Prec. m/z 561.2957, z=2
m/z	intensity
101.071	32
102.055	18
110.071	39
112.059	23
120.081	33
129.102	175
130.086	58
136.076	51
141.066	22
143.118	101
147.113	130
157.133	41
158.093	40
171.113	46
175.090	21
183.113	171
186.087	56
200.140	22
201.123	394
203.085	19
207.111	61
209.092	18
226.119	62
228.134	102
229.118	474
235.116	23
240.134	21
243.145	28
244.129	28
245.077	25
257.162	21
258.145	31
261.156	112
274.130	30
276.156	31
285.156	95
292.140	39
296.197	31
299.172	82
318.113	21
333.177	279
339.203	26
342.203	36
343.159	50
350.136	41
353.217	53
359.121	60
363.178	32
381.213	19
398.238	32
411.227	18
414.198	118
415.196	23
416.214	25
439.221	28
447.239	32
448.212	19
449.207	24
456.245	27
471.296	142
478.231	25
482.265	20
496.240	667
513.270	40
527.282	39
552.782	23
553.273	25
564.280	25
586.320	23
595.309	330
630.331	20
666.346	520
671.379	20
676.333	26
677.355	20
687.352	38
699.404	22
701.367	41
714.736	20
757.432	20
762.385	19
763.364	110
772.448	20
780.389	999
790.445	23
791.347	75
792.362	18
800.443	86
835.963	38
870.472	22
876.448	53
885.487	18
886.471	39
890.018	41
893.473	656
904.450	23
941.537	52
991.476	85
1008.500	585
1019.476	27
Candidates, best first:
1) LDINAVYGEK, 99%
Mass error: +0.4 ppm; Matched intensity: 75%; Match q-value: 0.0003; Protein match: Beta-Ala-His dipeptidase (Celly_1612, F0RA92); Location: 281-290; Protein's organism: Cellulophaga lytica; Observed mass: 1120.577 Da; Termini: one end was not made by the enzyme; Order taken from the database: none
Peak labels: 147.113 y1; 276.156 y2; 333.177 y3; 496.240 y4; 595.309 y5; 666.346 y6; 780.389 y7; 893.473 y8; 447.239 y8++; 1008.500 y9; 229.118 b2; 342.203 b3; 456.245 b4; 527.282 b5; 129.102 y1-H2O; 130.086 y1-NH3; 258.145 y2-H2O; 478.231 y4-H2O; 762.385 y7-H2O; 763.364 y7-NH3; 876.448 y8-NH3; 991.476 y9-NH3; 439.221 b4-NH3; 201.123 a2; 552.782 parent-NH3++; 143.118 internal AV-CO; 158.093 internal NA-CO; 171.113 internal AV; 186.087 internal NA; 200.140 internal IN-CO; 228.134 internal IN; 285.156 internal NAV; 299.172 internal INA; 343.159 internal DIN; 350.136 internal YGE; 398.238 internal INAV; 414.198 internal DINA; 102.055 Imm-E; 136.076 Imm-Y

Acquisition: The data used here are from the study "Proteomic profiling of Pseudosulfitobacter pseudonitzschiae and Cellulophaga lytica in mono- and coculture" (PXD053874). Species listed for the study: Cellulophaga lytica and Pseudosulfitobacter pseudonitzschiae. Recorded for this sample: material: cells from agar colonies; medium: RMAR agar (1.2% agar). Digestion of the proteins employed trypsin. Which instrument and fragmentation? Orbitrap Exploris 480 and HCD.